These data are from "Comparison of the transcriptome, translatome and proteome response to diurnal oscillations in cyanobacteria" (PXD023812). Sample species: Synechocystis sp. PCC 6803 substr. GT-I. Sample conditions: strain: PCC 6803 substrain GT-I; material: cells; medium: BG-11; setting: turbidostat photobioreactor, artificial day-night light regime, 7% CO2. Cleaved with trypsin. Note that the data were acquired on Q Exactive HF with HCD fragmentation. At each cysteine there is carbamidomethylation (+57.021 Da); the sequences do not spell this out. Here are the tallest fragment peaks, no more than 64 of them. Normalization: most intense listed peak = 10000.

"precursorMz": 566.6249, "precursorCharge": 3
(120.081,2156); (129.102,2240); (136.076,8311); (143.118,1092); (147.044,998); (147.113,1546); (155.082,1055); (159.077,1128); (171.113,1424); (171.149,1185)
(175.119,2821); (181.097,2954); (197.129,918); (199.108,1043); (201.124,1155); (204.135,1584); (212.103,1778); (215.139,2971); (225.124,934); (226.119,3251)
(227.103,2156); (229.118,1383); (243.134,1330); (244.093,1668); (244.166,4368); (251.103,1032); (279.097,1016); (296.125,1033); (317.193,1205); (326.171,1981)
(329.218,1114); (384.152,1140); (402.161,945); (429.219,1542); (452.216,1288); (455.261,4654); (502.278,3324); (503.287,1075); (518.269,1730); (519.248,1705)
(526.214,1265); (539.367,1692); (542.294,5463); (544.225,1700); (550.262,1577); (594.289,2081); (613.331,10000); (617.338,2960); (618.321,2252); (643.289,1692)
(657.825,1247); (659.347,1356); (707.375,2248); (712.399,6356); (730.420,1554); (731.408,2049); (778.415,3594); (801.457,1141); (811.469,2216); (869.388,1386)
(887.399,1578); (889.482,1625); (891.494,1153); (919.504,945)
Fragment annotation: 147.11 = y1 | 244.17 = y2 | 455.26 = y4 | 542.29 = y5 | 613.33 = y6 | 712.40 = y7 | 811.47 = y8 | 243.13 = b2 | 887.40 = b8 | 129.10 = y1-H2O | 225.12 = b2-H2O | 326.17 = b3-H2O | 869.39 = b8-H2O | 215.14 = a2 | 544.23 = int. PESTE | 643.29 = int. PESTEV
Peptide call: ELTPESTEVVASPNPK (secure)
PTMs: none; Elemental formula: C73H120N18O28; Calculated monoisotopic mass: 1696.8519 Da; From protein: Histidinol-phosphatase (suhB, P73806); Neutral mass: 1696.853 Da; Order taken from the database: E1-L2, T3-E8, P13-N14